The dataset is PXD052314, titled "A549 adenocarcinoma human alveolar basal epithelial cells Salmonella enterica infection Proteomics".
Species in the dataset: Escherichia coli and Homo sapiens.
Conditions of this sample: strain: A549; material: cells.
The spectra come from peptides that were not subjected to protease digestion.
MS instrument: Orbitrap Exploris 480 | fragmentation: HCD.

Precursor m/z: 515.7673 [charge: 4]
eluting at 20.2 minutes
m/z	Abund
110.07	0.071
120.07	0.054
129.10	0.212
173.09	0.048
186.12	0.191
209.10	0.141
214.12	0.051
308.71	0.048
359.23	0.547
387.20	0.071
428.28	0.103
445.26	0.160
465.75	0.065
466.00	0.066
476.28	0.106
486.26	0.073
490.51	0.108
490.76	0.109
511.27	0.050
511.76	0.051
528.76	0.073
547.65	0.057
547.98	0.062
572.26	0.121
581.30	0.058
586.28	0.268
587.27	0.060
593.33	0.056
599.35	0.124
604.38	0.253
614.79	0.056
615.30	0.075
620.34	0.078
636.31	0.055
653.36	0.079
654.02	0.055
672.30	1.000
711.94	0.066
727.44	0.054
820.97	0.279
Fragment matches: 120.07 is y1 +T, 476.28 is y4 +RIS, 604.38 is y5 +K, 359.23 is y6++ +I, 445.26 is y8++ +GD, 465.75 is y17++++, 528.76 is b10++, 586.28 is b11++ +D, 614.79 is b12++ +G, 672.30 is b13++ +D, 615.30 is y11-H2O++, 173.09 is a2, 511.27 is prec-H2O++++, 466.00 is y17++++ iso1
Peptide candidates: {"AEARARASNEDGDIKRIST": "90%"}
Monoisotopic mass: 2059.0406 Da
Precursor mass error: -0.3 ppm
Bond coverage: 8 of 18
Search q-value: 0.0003
Protein: SUMO-activating enzyme subunit 2 (UBA2, Q9UBT2)
Location: 222-240